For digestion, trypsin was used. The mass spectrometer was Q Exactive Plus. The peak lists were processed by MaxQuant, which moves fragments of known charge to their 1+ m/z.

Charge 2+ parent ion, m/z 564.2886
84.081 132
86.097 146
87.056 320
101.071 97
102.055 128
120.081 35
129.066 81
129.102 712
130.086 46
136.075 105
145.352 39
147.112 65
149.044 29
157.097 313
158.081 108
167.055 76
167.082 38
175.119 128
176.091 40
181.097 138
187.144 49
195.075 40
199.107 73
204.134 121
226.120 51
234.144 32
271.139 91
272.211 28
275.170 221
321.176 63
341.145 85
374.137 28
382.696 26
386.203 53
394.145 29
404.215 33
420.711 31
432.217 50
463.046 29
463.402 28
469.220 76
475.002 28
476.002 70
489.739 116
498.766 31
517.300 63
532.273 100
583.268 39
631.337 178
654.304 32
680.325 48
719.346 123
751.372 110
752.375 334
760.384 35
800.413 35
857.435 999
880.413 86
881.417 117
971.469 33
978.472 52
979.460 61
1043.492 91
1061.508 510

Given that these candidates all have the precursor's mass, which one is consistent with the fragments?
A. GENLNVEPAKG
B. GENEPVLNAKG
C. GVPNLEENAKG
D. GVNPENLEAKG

D
The b and y ion matches total 2 for A, 2 for B, 5 for C and 10 for D.

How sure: 99%
Matched peaks:
mz,ion
204.134,y2
275.170,y3
404.215,y4
517.300,y5
631.337,y6
760.384,y7
857.435,y8
971.469,y9
157.097,b2
271.139,b3
386.203,y4-H2O
420.711,y8-NH3++
129.102,a2
341.145,internal NPE
583.268,internal PENLE
654.304,internal PENLEA
84.081,immonium K-NH3
86.097,immonium L/I
87.056,immonium N
102.055,immonium E